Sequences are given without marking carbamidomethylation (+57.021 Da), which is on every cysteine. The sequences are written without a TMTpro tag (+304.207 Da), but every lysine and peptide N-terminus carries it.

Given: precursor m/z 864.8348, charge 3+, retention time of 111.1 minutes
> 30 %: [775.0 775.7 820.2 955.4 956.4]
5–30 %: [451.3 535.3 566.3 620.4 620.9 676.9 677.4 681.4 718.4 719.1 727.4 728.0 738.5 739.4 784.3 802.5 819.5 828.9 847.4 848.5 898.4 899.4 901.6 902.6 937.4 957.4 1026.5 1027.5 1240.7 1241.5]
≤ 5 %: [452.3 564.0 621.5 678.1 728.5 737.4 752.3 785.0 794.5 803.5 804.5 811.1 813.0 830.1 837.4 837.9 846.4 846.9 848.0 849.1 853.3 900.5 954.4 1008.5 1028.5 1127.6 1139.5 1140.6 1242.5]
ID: SLLLAVPAGLLTLAGCGDDK
Estimated confidence: 99%
Modifications: only the fixed ones
Elemental formula: C103[13C]14H200N24[15N]4O34S
Bond coverage: 12 of 19
Species: Streptomyces formicae
Order not shown by the fragments: S1-A5, P7-L10
Identified fragments:
451.3  y1
566.3  y2
681.4  y3
738.5  y4
898.4  y5
955.4  y6
1026.5  y7
1139.5  y8
1240.7  y9
802.5  b5
901.6  b6
620.4  b10++
728.0  b12++
784.3  b13++
819.5  b14++
937.4  y6-H2O
1008.5  y7-H2O
718.4  b12-H2O++
775.0  b13-H2O++
677.4  y10++ or b11++
452.3  y1 iso1
739.4  y4 iso1
899.4  y5 iso1
956.4  y6 iso1
1027.5  y7 iso1
1140.6  y8 iso1

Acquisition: This one is from Streptomyces formicae. Proteolysis: trypsin. For these measurements the instrument was Orbitrap Eclipse and fragmentation was done by CID. MS2 resolution: low (0.5 m/z tolerance).